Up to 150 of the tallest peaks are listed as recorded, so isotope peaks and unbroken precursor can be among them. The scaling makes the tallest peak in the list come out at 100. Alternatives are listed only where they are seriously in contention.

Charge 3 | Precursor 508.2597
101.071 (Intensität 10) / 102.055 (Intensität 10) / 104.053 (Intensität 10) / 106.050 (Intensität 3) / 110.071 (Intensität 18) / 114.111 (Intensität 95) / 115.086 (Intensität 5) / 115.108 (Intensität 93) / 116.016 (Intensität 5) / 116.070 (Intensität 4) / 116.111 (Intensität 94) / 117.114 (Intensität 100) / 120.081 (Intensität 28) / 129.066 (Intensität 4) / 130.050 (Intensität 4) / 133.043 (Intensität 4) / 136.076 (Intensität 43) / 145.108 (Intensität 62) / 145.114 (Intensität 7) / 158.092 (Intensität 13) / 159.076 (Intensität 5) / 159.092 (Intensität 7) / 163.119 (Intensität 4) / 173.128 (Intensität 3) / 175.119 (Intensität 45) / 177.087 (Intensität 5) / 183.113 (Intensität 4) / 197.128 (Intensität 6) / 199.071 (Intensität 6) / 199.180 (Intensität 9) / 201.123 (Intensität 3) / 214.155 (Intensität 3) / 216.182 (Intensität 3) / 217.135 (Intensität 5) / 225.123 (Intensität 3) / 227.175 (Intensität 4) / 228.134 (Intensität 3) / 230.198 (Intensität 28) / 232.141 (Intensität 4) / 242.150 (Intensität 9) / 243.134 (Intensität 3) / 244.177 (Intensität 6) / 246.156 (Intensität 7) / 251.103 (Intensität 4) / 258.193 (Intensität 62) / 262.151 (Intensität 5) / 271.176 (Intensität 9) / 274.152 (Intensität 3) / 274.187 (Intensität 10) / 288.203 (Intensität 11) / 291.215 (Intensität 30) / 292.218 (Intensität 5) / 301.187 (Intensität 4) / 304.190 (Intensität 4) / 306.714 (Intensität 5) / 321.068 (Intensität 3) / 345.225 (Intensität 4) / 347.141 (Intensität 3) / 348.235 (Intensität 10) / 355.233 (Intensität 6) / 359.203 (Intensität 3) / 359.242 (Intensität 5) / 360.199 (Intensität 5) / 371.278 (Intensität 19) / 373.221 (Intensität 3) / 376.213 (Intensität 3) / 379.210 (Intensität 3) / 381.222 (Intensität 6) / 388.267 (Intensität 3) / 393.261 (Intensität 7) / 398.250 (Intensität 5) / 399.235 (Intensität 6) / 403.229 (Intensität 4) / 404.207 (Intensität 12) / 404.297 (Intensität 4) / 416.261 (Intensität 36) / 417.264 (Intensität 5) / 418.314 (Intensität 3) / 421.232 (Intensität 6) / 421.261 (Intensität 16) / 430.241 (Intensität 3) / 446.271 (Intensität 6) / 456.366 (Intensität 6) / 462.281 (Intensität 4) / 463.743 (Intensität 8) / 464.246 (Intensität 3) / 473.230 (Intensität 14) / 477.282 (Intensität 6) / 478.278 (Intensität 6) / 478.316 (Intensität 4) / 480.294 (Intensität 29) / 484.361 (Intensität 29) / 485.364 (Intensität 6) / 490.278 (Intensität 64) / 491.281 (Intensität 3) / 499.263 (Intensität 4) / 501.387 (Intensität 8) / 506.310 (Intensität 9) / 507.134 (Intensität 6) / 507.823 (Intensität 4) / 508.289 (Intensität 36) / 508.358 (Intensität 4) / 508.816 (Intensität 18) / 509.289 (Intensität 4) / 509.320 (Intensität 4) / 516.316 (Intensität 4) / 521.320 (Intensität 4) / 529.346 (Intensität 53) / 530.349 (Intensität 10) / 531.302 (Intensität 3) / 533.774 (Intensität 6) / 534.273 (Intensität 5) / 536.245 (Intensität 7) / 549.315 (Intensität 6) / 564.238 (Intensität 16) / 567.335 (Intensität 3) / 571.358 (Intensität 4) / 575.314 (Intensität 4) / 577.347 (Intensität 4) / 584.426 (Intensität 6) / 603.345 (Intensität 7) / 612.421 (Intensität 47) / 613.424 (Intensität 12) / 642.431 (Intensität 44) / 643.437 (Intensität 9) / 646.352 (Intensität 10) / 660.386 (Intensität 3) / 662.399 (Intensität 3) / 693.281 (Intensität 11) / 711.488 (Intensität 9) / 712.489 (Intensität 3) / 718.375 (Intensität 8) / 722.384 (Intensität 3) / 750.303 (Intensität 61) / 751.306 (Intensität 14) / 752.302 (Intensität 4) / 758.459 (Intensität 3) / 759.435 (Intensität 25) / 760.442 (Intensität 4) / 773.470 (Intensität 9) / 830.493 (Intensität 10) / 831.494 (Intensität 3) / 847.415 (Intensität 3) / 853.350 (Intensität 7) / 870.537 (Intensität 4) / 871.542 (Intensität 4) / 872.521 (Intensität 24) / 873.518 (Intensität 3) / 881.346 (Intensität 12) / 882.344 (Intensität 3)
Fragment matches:
* 101.071 = imm Q
* 102.055 = imm E
* 104.053 = imm M
* 114.111 = reporter ion
* 115.108 = reporter ion
* 116.111 = reporter ion
* 117.114 = reporter ion
* 133.043 = imm C(cam)
* 145.108 = intact tag
* 158.092 = y1-NH3
* 175.119 = y1
* 216.182 = a1
* 244.177 = b1
* 271.176 = y2-NH3
* 288.203 = y2
* 355.233 = internal LIQ
* 376.213 = a2
* 398.250 = y3-H2O
* 399.235 = y3-NH3
* 404.207 = b2
* 416.261 = y3
* 417.264 = y3 M+1
* 507.134 = internal C[Carbamidomethyl]C[Carbamidomethyl]EG
* 529.346 = y4
* 530.349 = y4 M+1
* 536.245 = a3
* 564.238 = b3
* 642.431 = y5
* 643.437 = y5 M+1
* 693.281 = b4
* 750.303 = b5
* 751.306 = b5 M+1
* 773.470 = y6
* 830.493 = y7
* 831.494 = y7 M+1
* 853.350 = a6
* 881.346 = b6
* 882.344 = b6 M+1
Best candidate: [iTRAQ4plex]-VC[Carbamidomethyl]C[Carbamidomethyl]EGMLIQLR [firm, 99%]
Mods: an iTRAQ 4-plex tag on the N-terminus, carbamidomethylation on C2 and carbamidomethylation on C3; Molecular formula: C60[13C]3H111N18[15N]O18S3; Precursor mass error: -1.0 ppm; Share of listed intensity explained: 48%; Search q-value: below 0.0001; Source protein: PAT complex subunit CCDC47 (Ccdc47, Q9D024); Protein positions: 213-223; Precursor neutral mass: 1521.757 Da; Order taken from the database: none

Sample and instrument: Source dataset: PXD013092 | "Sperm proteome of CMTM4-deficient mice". Taxonomy: Mus musculus. Conditions of this sample: material: sperm; itraq mix: Cmtm4 knockout and wild type. Digestion: trypsin. The spectra were recorded on Q Exactive.